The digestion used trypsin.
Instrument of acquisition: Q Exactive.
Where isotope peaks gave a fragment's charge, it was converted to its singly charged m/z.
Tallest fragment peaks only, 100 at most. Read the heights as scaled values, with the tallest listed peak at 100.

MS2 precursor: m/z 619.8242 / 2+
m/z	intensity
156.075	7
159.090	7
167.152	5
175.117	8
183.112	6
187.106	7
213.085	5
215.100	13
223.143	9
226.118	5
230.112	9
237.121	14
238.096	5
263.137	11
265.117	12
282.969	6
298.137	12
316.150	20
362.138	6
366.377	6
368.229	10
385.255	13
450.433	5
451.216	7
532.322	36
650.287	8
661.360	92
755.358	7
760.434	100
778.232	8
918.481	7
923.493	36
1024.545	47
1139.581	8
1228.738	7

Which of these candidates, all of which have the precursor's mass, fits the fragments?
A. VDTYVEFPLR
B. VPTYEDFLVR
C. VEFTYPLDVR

Best fit: A

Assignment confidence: firm, 99%
Explained peaks: y1+ (175.12), y3+ (385.26), y4+ (532.32), y5+ (661.36), y6+ (760.43), y7+ (923.49), y8+ (1024.55), y9+ (1139.58), b2+ (215.10), b3+ (316.15), y3-NH3+ (368.23), b3-H2O+ (298.14), a2+ (187.11), internal TY-CO (237.12), internal YV (263.14), internal TY (265.12)